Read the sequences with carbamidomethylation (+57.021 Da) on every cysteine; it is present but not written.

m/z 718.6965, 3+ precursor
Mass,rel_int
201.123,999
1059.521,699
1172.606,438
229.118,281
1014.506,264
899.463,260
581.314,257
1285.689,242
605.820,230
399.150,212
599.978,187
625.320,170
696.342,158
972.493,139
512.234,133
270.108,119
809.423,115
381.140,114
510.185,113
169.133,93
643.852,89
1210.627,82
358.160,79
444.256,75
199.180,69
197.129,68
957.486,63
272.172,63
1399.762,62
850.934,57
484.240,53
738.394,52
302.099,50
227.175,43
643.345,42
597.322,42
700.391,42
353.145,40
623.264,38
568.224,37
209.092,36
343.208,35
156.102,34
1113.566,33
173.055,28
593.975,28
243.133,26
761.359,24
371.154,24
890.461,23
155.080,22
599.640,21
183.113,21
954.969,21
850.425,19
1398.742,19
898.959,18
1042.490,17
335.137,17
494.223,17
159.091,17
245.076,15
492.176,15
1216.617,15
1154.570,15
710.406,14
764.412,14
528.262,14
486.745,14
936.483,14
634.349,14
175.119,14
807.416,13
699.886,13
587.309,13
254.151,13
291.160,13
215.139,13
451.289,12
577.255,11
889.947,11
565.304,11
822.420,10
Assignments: [(175.119, "y1 +R"), (272.172, "y2 +P"), (343.208, "y3 +A"), (444.256, "y4 +T"), (581.314, "y5 +H"), (291.160, "y5++"), (696.342, "y6 +D"), (809.423, "y7 +I"), (972.493, "y8 +Y"), (486.745, "y8++"), (1059.521, "y9 +S"), (1172.606, "y10 +I"), (1285.689, "y11 +L"), (643.345, "y11++"), (699.886, "y12++ +I"), (764.412, "y13++ +E"), (850.425, "y15++ +GD"), (898.959, "y16++ +P"), (599.640, "y16+++"), (229.118, "b2 +DI"), (358.160, "b3 +E"), (512.234, "b5 +PG"), (1042.490, "y9-NH3"), (634.349, "y11-H2O++"), (889.947, "y16-H2O++"), (954.969, "y17-NH3++"), (494.223, "b5-H2O"), (201.123, "a2"), (484.240, "a5"), (155.080, "PG internal"), (173.055, "GD internal"), (199.180, "IL-CO internal"), (215.139, "IE-CO internal"), (227.175, "IL internal"), (243.133, "IE internal"), (245.076, "DE internal"), (270.108, "PGD internal"), (302.099, "GDE internal"), (399.150, "EPGD internal"), (625.320, "PGDEIL internal")]
Top candidate: DIEPGDEILISYIDHTAPR
How sure: 99%
Modified residues: none; Monoisotopic mass: 2153.0641 Da; Backbone bonds with an ion: 17 of 18; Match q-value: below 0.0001; Species: Sordaria macrospora; Observed mass: 2153.068 Da

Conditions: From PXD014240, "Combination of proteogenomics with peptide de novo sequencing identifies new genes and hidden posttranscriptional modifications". Taxon: Sordaria macrospora. Recorded for this sample: strain: R19027 (wild type); genotype: wild type; genome: PRJNA391581; material: mycelium; time: 7 days; medium: BMM liquid medium; method: trypsin digestion, pH 8. Protease for the digest: trypsin.